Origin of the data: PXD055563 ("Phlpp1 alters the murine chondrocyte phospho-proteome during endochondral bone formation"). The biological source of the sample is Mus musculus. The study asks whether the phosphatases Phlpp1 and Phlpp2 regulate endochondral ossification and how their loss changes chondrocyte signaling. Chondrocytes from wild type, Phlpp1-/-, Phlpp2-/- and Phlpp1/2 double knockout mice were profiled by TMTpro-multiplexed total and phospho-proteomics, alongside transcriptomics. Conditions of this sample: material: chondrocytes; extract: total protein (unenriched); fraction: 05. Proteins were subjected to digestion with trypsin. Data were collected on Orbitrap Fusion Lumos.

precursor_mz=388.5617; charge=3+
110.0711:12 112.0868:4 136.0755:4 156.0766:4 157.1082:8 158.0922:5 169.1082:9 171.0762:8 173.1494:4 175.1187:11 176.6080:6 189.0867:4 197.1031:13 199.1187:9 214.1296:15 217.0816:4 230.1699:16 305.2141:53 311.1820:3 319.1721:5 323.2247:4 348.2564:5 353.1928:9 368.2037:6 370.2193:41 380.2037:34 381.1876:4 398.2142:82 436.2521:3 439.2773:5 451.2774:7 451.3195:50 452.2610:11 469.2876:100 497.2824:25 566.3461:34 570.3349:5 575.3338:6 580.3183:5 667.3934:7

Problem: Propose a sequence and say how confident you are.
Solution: RGPSVTDK(+304.21)
Match confidence: 99%
Could also be: n/a

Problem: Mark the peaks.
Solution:
112.0868: R-NH3 immonium
189.0867: int TD-CO
197.1031: b2-NH3
214.1296: b2
217.0816: int TD
305.2141: whole tag
311.1820: b3
370.2193: a4
380.2037: b4-H2O
381.1876: b4-NH3
398.2142: b4
451.3195: y1
469.2876: a5
497.2824: b5
566.3461: y2
580.3183: b6-H2O
667.3934: y3

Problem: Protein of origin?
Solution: Peptidyl-prolyl cis-trans isomerase C (Ppic, P30412), residues 32 to 39.

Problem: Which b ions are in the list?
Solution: b2, b3, b4 and b5.